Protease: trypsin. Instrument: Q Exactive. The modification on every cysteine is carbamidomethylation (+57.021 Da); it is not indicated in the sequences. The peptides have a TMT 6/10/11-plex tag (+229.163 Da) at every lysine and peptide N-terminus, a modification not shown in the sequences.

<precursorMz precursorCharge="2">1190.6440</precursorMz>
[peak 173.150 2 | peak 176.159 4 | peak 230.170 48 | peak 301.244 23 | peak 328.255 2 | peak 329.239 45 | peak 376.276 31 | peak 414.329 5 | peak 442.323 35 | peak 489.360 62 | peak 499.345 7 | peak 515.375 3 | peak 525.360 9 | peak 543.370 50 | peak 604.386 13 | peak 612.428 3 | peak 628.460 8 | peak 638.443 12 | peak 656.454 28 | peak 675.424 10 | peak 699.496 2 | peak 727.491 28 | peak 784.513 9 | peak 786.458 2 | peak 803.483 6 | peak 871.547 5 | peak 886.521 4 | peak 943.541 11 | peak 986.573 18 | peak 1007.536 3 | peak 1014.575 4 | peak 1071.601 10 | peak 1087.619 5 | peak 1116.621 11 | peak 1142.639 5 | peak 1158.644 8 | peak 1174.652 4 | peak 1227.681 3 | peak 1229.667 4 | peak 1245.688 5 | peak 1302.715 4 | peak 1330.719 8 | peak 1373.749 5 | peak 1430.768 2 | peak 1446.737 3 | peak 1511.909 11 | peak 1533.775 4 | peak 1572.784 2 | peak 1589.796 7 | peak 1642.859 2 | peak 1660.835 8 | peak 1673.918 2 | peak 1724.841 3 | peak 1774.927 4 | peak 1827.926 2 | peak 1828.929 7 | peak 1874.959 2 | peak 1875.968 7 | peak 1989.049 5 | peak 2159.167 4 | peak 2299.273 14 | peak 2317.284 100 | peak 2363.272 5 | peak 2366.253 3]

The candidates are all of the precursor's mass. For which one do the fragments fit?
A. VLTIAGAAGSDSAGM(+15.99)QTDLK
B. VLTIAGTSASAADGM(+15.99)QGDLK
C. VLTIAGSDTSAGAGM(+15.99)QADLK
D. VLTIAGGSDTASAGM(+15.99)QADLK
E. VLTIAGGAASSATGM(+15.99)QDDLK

Choice C, VLTIAGSDTSAGAGM(+15.99)QADLK.

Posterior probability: 0.99
Matched peaks: 230.17 is tag ion, 301.24 is a1, 329.24 is b1, 376.28 is y1, 414.33 is a2, 442.32 is b2, 489.36 is y2, 515.38 is a3, 525.36 is b3-H2O, 543.37 is b3, 604.39 is y3, 628.46 is a4, 638.44 is b4-H2O, 656.45 is b4, 675.42 is y4, 699.50 is a5, 727.49 is b5, 784.51 is b6, 786.46 is y5-NH3, 803.48 is y5, 871.55 is b7, 886.52 is y6-CH4SO, 943.54 is y7-CH4SO, 986.57 is b8, 1007.54 is y7, 1014.58 is y8-CH4SO, 1071.60 is y9-CH4SO, 1087.62 is b9, 1142.64 is y10-CH4SO, 1158.64 is precursor-CH4SO^2, 1174.65 is b10, 1227.68 is b11-H2O, 1229.67 is y11-CH4SO, 1245.69 is b11, 1302.72 is b12, 1330.72 is y12-CH4SO, 1373.75 is b13, 1430.77 is b14, 1589.80 is y15-CH4SO, 1660.84 is y16-CH4SO, 1724.84 is y16, 1827.93 is b18-CH4SO, 1874.96 is y18-CH4SO